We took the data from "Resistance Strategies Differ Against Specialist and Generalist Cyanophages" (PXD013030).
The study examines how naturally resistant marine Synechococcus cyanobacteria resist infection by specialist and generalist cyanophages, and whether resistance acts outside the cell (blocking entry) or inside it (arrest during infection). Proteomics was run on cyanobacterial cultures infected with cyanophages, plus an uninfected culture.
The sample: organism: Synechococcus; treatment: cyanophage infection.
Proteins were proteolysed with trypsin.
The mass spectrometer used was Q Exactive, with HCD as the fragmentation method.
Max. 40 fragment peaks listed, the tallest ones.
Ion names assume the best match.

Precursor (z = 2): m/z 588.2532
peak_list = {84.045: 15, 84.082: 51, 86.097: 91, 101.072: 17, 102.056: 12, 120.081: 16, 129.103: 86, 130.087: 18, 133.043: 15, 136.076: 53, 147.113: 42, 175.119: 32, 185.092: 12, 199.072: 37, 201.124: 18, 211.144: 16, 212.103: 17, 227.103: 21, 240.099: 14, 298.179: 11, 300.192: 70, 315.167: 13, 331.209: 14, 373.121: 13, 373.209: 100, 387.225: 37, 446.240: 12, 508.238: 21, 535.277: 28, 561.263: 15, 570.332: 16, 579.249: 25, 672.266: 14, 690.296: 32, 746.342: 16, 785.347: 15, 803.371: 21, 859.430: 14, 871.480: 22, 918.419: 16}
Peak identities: 175.119 (y1), 331.209 (y3), 446.240 (y4), 561.263 (y5), 918.419 (y8), 508.238 (y9 2+), 373.121 (b3), 133.043 (a1), 579.249 (p-H2O 2+), 84.045 (immonium E-H2O), 86.097 (immonium L/I), 102.056 (immonium E)
Sequences that fit: {"C[Carbamidomethyl]PDLEDDGVR": 0.99}
Modified residues: carbamidomethylation on C1; Calculated mass: 1174.4925 Da; Mass error: -0.5 ppm; Bond coverage: 7 of 9; Precursor neutral mass: 1174.492 Da; Order not fixed by the main ion series: L4-E5, G8-V9